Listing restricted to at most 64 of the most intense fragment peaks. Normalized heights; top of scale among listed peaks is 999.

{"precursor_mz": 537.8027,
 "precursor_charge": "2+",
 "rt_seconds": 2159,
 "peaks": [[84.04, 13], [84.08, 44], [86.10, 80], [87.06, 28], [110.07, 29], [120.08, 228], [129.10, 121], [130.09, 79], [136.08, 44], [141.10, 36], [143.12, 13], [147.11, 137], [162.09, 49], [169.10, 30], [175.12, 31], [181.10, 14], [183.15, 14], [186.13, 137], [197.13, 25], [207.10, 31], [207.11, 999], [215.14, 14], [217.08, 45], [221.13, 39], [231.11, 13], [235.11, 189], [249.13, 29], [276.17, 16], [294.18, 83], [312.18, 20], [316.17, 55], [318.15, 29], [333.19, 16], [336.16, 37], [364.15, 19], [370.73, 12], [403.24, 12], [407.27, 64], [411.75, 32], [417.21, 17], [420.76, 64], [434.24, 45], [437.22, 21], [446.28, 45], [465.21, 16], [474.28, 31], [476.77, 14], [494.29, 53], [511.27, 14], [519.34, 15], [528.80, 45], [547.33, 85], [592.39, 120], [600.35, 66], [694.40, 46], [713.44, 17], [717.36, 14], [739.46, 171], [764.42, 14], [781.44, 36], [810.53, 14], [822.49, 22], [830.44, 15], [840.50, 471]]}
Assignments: 207.11 a_2+ | 840.50 y_6+ | 120.08 Imm-F | 235.11 b_2+ | 739.46 y_5+ | 147.11 y_1+ | 129.10 y_1-H2O+ | 592.39 y_4+ | 547.33 TFK[Carbamidomethyl]I internal | 294.18 y_2+ | 86.10 Imm-L/I | 130.09 y_1-NH3+ | 407.27 y_3+ | 420.76 y_6++ | 494.29 y_7++ | 434.24 TFK[Carbamidomethyl] internal | 446.28 FK[Carbamidomethyl]I internal | 528.80 parent-H2O++ | 84.08 Imm-K-NH3 | 221.13 FT-CO internal | 336.16 b_3+ | 781.44 b_6+ | 411.75 y_6-H2O++ | 249.13 FT internal | 318.15 b_3-H2O+ | 822.49 y_6-H2O+ | 465.21 b_4-H2O+ | 333.19 FK[Carbamidomethyl] internal | 276.17 y_2-H2O+ | 231.11 FT-H2O internal
Match: SFTFK[Carbamidomethyl]IFK, probability 0.90
Molecular formula: C54H79N11O12 | Monoisotopic mass: 1073.5910 Da | Mass error: -0.1 ppm | Share of listed intensity explained: 78% | Bond coverage: 7 of 7 | Neutral mass: 1073.591 Da | Stretches of unproven order: none

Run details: The sample analysed here came from Prevotella intermedia ATCC 25611 = DSM 20706. The sample: strain: ATCC 25611. Proteins were digested with trypsin. Spectra from Orbitrap Fusion Lumos.